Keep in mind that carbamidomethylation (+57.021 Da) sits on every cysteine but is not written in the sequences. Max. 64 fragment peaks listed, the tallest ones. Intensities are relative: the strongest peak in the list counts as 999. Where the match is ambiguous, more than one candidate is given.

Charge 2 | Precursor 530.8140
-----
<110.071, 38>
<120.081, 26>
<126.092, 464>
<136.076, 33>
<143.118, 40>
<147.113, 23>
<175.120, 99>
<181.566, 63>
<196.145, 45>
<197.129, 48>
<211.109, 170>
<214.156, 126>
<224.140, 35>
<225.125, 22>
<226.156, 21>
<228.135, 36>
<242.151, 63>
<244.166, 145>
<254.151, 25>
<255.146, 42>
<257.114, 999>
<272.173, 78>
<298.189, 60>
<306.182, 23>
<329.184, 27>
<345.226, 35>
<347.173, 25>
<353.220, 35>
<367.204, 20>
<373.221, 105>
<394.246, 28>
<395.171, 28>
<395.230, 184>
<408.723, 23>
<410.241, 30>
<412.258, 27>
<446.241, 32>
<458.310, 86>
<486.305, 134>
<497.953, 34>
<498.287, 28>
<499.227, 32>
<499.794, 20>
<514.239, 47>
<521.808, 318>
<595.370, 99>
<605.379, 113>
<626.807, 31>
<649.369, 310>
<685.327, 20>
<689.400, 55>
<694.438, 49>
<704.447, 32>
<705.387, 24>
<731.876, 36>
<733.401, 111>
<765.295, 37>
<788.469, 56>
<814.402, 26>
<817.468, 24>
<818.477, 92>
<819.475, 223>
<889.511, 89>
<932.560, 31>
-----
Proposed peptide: QLK(ac)YLTPR
Match probability: 55%
Next best: QIK(ac)YITPR, probability 45%
Precursor neutral mass: 1059.613 Da
Assigned peaks, taking the likeliest candidate: 175.120 = y1, 272.173 = y2, 373.221 = y3, 486.305 = y4, 649.369 = y5, 819.475 = y6, 410.241 = y6^2, 932.560 = y7, 242.151 = b2, 412.258 = b3, 395.230 = b6^2, 255.146 = y2-NH3, 224.140 = b2-H2O, 225.125 = b2-NH3, 394.246 = b3-H2O, 214.156 = a2, 521.808 = precursor-H2O^2, 126.092 = imm. K(ac)-NH3, 136.076 = imm. Y, 143.118 = imm. K(ac)

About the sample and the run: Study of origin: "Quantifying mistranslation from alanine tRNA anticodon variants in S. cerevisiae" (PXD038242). Taxonomy: Saccharomyces cerevisiae. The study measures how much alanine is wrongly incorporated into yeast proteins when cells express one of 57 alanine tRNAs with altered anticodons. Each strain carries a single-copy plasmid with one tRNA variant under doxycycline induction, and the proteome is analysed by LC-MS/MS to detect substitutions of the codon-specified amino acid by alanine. Experimental condition: material: cells; medium: medium lacking leucine and uracil. The proteins had been digested by trypsin. Acquired on Orbitrap Eclipse with HCD.